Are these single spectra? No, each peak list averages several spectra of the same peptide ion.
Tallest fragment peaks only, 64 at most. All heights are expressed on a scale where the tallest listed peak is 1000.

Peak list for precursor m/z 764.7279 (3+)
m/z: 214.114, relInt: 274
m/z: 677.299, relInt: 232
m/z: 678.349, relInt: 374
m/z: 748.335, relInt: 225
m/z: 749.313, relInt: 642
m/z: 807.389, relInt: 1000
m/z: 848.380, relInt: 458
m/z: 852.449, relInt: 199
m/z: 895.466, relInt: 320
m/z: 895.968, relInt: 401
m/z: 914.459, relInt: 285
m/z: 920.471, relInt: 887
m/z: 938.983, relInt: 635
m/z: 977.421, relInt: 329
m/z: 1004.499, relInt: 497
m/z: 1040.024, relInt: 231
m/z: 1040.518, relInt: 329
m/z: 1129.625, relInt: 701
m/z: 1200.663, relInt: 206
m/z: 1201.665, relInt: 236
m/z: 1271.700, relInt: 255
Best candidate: AAAAMSSSSSAVAAPIEHFVLFK
ID confidence: fairly high, 90%
Share of listed intensity explained: 47%; Bonds covered: 7 of 22
Peak annotations:
m/z 214.114: b3
m/z 895.466: y17²⁺
m/z 895.968: y17²⁺ isotope
m/z 938.983: y18²⁺
m/z 1004.499: y19²⁺
m/z 1040.024: y20²⁺
m/z 1040.518: y20²⁺ isotope
m/z 1129.625: y9
m/z 1200.663: y10
m/z 1201.665: y10 isotope
m/z 1271.700: y11

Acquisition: The sample material stems from Zea mays. Fragmented using CID.